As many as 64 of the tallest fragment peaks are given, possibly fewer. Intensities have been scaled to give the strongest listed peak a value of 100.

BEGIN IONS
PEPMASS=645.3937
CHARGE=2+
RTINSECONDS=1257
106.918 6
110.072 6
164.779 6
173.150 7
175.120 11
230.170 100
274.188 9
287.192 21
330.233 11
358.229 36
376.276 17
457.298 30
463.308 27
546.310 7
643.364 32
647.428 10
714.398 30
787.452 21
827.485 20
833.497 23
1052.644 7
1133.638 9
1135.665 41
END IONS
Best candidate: [+229.1629]-GAVGEAISK[+229.1629]
Probability: 99%
Formula: C51[13C]8H102N12[15N]2O17 | Precursor mass error: -2.2 ppm | Matched intensity: 73% | Bonds covered: 7 of 8
Assignments: cleaved tag 230.170; b1+ 287.192; a2+ 330.233; b2+ 358.229; y1+ 376.276; b3+ 457.298; y2+ 463.308; b5+ 643.364; y4+ 647.428; b6+ 714.398; b7+ 827.485; y6+ 833.497

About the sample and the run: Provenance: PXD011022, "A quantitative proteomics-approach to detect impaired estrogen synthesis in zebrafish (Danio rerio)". The specimen is from Danio rerio. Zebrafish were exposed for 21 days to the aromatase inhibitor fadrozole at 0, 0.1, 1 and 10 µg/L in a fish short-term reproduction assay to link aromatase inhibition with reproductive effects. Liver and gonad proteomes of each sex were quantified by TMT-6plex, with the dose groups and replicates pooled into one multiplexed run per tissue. Experimental condition: material: liver; time: 21 days exposure. Digestion of the proteins employed trypsin. The measurements were made on Q Exactive.